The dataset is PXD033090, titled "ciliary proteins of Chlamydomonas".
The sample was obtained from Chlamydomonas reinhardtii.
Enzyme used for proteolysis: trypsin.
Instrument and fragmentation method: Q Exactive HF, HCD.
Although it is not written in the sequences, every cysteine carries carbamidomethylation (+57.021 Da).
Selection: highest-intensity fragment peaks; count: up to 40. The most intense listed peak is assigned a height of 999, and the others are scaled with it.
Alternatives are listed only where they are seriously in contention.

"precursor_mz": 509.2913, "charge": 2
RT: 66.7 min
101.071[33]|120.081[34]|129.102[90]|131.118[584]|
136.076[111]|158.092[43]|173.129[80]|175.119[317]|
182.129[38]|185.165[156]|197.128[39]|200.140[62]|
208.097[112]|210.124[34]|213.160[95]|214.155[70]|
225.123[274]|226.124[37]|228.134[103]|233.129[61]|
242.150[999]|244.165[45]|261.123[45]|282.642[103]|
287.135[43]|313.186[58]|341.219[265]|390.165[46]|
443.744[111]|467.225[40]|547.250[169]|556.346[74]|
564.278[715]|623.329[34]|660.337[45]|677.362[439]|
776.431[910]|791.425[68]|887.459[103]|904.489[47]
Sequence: LQVLPYER
Estimated confidence: near certain
Not ruled out: none close
Mods: none | Chemical formula: C47H76N12O13 | Theoretical neutral mass: 1016.5655 Da | Precursor mass error: +2.5 ppm | Explained intensity: 80% | Cleavages seen: 6 of 7 | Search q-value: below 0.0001 | Species: Chlamydomonas reinhardtii | Order taken from the database: Y6-E7
Labelled peaks: 101.07 = immonium Q, 136.08 = immonium Y, 158.09 = y1-NH3, 175.12 = y1, 185.17 = VL-CO internal, 200.14 = QV-CO internal, 213.16 = VL internal, 214.16 = a2, 225.12 = b2-NH3, 228.13 = QV internal, 233.13 = PY-CO internal, 242.15 = b2, 261.12 = PY internal, 282.64 = y4(2+), 287.14 = y2-NH3, 341.22 = b3, 390.17 = PYE internal, 443.74 = y7-H2O(2+), 467.23 = y3, 547.25 = y4-NH3, 564.28 = y4, 660.34 = y5-NH3, 677.36 = y5, 776.43 = y6, 887.46 = y7-NH3, 904.49 = y7